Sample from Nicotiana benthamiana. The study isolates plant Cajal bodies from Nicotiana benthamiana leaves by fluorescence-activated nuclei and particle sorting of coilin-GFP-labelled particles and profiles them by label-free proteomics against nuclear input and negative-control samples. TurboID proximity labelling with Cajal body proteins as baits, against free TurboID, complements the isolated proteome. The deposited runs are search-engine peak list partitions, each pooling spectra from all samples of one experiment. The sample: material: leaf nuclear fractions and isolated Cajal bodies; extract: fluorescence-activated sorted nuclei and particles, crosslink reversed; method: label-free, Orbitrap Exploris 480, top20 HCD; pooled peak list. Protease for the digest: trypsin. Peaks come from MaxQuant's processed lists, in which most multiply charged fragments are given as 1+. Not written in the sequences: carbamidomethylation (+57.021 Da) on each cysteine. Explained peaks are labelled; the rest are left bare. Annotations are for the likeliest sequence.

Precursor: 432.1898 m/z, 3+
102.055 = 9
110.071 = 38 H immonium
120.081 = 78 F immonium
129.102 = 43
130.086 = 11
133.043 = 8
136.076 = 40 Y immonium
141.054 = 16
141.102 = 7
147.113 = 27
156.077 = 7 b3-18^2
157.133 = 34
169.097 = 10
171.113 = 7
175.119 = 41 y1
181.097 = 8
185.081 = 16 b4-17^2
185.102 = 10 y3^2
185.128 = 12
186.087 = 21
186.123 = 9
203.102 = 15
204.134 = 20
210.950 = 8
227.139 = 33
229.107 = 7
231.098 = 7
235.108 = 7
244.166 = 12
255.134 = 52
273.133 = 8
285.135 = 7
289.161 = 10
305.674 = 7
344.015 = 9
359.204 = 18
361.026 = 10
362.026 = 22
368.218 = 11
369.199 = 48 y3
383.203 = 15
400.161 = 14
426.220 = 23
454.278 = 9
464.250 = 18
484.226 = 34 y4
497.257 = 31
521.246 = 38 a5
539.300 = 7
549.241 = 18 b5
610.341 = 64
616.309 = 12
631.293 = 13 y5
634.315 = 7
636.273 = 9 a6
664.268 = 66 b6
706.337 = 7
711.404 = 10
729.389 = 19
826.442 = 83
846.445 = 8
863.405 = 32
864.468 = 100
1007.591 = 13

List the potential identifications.
#1 GRDGYDFDGHR [confident, 99%]

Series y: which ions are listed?
y1, y3, y4 and y5.

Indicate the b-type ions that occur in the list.
b5 and b6.

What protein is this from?
Serine/arginine-rich splicing factor SR30 isoform X1 (LOC104222106, A0A1U7W305, Nicotiana sylvestris), residues 63 to 73; the same sequence is also encoded elsewhere (other genes: 7).

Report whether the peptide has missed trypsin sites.
Missed cleavage count: 1; located after R2.